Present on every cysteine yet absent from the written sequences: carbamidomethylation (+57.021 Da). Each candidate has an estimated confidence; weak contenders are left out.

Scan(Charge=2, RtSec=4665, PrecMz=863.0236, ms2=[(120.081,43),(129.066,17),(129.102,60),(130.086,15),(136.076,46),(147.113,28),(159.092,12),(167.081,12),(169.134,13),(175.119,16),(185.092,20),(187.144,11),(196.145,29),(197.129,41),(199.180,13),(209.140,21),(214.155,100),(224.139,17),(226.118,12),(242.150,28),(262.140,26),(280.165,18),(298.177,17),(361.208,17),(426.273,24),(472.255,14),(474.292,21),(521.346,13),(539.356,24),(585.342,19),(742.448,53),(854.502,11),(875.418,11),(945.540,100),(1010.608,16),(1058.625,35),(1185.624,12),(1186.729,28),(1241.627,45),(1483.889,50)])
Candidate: QIPSIKLPNFILVDK - confident
Elemental formula: C82H137N19O21; Precursor error: +5.2 ppm; Matched intensity: 70%; Bond coverage: 8 of 14; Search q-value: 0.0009; Observed mass: 1724.033 Da
Assigned peaks: 120.08 Imm-F, 129.10 y1-18, 130.09 y1-17, 147.11 y1, 167.08 internal PS-18, 185.09 internal PS, 214.16 a2, 224.14 b2-18, 242.15 b2, 262.14 y2, 280.17 internal IPS-18, 298.18 internal IPS, 361.21 y3, 426.27 internal PSIK, 472.26 internal LPNF, 474.29 y4, 539.36 internal PSIKL, 585.34 internal PNFIL, 742.45 y13^2, 854.50 p-17^2, 945.54 y8, 1058.63 y9, 1186.73 y10, 1483.89 y13

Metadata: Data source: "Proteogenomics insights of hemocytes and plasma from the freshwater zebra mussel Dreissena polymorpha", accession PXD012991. The origin of the sample is Dreissena polymorpha. Digestion was done with trypsin. What were the spectra measured on? Q Exactive.